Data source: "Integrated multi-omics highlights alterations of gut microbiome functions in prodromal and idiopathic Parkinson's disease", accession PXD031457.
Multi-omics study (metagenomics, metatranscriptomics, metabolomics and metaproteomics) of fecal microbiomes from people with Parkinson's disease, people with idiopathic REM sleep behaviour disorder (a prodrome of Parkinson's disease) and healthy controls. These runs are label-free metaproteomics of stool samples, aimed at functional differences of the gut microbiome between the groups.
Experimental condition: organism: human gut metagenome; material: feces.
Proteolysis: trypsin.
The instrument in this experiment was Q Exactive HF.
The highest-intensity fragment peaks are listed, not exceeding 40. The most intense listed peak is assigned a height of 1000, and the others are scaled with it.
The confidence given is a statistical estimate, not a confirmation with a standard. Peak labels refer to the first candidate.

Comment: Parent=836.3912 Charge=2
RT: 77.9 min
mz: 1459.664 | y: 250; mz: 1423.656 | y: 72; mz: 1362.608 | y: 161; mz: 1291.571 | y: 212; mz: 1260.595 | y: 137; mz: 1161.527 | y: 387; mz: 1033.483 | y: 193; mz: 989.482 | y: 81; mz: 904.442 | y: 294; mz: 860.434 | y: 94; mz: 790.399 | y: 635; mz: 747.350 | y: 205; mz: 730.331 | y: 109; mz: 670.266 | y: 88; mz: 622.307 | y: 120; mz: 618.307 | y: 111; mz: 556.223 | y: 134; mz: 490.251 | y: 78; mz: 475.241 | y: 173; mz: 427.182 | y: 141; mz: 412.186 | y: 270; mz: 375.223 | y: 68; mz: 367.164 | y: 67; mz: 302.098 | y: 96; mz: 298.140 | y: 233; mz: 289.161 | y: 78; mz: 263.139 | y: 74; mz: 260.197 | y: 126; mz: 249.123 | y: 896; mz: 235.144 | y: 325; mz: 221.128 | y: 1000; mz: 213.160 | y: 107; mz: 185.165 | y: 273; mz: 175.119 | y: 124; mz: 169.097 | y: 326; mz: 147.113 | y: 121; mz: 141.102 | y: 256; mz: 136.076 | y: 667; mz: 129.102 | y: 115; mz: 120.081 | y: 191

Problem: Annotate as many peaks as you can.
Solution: 120.081 [imm F], 129.102 [y1-H2O], 136.076 [imm Y], 147.113 [y1], 221.128 [a2], 235.144 [internal-YV-CO], 249.123 [b2], 260.197 [y2], 263.139 [internal-YV], 302.098 [internal-GDE], 375.223 [y3], 412.186 [b3], 490.251 [y4], 618.307 [y5], 730.331 [y6-NH3], 747.350 [y6], 860.434 [y7], 989.482 [y8], 1161.527 [y10], 1260.595 [y11], 1423.656 [y12]

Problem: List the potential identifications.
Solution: TFYVGDEIEQDDIK
Certainty: high
Could also be: nothing close

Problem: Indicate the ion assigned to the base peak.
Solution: m/z 221.128, ion a2, the first 2 residues (TF), charge 1+, minus CO.

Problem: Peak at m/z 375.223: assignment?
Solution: Ion y3 is the peak at m/z 375.223: the last 3 residues (DIK), charge 1+.

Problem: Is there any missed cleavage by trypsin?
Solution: None were missed.

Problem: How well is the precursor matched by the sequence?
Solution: Against the calculated m/z of 836.3910, the error is +0.2 ppm.